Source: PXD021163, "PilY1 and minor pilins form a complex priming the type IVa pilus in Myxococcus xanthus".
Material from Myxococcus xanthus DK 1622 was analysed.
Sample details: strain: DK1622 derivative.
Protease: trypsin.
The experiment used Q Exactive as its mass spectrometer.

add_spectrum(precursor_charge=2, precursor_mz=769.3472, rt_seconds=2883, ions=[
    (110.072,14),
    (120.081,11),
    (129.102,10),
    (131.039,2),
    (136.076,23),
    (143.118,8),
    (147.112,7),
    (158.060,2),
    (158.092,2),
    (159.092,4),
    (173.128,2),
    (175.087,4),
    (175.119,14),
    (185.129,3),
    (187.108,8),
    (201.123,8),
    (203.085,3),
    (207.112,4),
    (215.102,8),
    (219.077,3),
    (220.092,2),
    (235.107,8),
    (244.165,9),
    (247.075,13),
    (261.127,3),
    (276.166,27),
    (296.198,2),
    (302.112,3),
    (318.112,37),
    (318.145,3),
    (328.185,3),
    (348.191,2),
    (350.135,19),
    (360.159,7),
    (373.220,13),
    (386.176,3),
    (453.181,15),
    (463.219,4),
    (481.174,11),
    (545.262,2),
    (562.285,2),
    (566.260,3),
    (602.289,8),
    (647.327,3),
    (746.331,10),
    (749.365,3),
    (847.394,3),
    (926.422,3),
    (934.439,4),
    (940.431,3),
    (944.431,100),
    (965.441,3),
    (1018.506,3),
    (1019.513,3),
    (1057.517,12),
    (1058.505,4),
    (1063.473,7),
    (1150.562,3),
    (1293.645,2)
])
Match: DVLM[+15.9949]ENAFGGDPTR
Reliability: highly likely, 90%
Not ruled out: none in contention
Mods: oxidation on M4 | Elemental formula: C64H100N18O24S | Bonds covered: 10 of 13 | Protein match: TonB dependent receptor (MXAN_4559, Q1D3P6) | Residues: 561-574 | Taxon: Myxococcus xanthus | Measured neutral mass: 1536.680 Da | Order taken from the database: D1-V2, N6-A7, G10-D11
What each peak is: 120.081 imm. F | 158.092 y1-NH3+ | 175.119 y1+ | 187.108 a2+ | 215.102 b2+ | 276.166 y2+ | 328.185 b3+ | 373.220 y3+ | 545.262 y5+ | 602.289 y6+ | 749.365 y7+ | 934.439 y9+ | 1063.473 y10+
Further peaks fit a co-eluting peptide: MDAYLPTPEEDTR, charge 2, m/z 769.35; its peaks: 247.075 b2+ | 318.112 b3+ | 481.174 b4+ | 746.331 y6+ | 944.431 y8+ | 1057.517 y9+